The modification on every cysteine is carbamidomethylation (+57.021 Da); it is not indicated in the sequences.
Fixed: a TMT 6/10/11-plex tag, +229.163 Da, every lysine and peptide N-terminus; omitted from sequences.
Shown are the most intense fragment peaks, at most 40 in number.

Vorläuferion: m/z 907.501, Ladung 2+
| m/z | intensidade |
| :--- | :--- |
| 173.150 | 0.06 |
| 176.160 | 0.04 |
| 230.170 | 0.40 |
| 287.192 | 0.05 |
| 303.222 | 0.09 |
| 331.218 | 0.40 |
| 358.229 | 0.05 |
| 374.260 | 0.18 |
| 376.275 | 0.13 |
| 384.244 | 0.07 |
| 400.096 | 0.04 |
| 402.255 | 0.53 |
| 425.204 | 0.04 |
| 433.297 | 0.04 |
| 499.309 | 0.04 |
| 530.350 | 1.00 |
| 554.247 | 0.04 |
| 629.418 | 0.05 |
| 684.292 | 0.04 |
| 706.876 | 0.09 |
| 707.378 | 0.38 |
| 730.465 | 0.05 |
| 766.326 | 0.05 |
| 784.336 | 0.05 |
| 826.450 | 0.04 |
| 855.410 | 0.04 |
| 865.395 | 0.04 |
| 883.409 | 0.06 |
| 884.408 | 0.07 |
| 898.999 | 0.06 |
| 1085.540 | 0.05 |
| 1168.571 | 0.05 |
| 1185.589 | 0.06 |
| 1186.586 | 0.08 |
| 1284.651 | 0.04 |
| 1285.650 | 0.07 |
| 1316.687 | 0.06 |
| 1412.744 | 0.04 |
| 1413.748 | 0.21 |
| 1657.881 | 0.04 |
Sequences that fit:
1. TAPPTEEETVPGK (0.99)
Formula: C74[13C]8H134N16[15N]2O27
Theoretical neutral mass: 1812.9875 Da
Cleavages seen: 9 of 12
Source protein: Microtubule-associated protein 4 (Map4, Q5M7W5)
Residues: 335-347
Specificity: one end was not made by the enzyme
Stretches of unproven order: P4-E6
What each peak is: 376.28 (y1 +K) | 433.30 (y2 +G) | 530.35 (y3 +P) | 629.42 (y4 +V) | 730.47 (y5 +T) | 1412.74 (y11) | 706.88 (y11++) | 331.22 (b1 +T) | 402.26 (b2 +A) | 499.31 (b3 +P) | 826.45 (b6 +PTE) | 1185.59 (b9 +EET) | 1284.65 (b10 +V) | 384.24 (b2-H2O) | 303.22 (a1) | 374.26 (a2) | 425.20 (PPTE internal) | 554.25 (PPTEE internal) | 230.17 (cleaved tag) | 1186.59 (b9 isotope)

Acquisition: Sample source (organism): Rattus norvegicus. Peptides were produced with trypsin as the protease. Setup: Q Exactive, HCD.